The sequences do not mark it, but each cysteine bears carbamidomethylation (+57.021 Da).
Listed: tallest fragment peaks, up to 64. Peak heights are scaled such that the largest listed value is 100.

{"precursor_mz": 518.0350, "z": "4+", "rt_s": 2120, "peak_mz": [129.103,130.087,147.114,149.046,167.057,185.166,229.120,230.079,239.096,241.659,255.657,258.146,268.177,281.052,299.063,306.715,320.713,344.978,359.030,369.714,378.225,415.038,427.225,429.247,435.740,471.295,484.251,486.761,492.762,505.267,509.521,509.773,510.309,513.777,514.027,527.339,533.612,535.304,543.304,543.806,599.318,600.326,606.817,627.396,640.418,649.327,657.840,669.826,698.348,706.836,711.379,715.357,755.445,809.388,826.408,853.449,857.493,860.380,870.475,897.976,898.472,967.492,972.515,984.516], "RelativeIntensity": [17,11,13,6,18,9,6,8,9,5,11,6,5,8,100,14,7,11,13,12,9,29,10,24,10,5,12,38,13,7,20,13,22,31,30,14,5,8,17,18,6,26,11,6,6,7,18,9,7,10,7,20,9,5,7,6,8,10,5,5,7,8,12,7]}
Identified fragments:
486.761 → y8++
513.777 → precursor-NH3++++
514.027 → precursor-NH3++++ iso1
600.326 → y10++
429.247 → y7++
510.309 → b4-NH3
715.357 → y12++
657.840 → y11++
543.806 → y9++ iso1
129.103 → y1-H2O
543.304 → y9++
527.339 → b4
147.114 → y1
492.762 → b8++
972.515 → y8
484.251 → b8-NH3++
369.714 → b6-NH3++
255.657 → b4-NH3++
130.087 → y1-NH3
606.817 → b10++
435.740 → b7++
706.836 → y12-NH3++
427.225 → b7-NH3++
755.445 → b6
378.225 → b6++
230.079 → internal-DN
857.493 → y7
967.492 → b8-NH3
984.516 → b8
320.713 → b5++
898.472 → b15++ iso1
649.327 → y11-NH3++
627.396 → y5
258.146 → y2-NH3
229.120 → internal-LD
853.449 → b7-NH3
640.418 → b5
870.475 → b7
268.177 → b2-NH3
897.976 → b15++
533.612 → b13+++
471.295 → y4
Sequence: KRLELDDNLDTERPVQK (99%)
Modified residues: none; Formula: C87H149N27O31; Calculated mass: 2068.0913 Da

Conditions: Species sampled: Homo sapiens. Protease: trypsin. The technique used to fragment the peptides was HCD.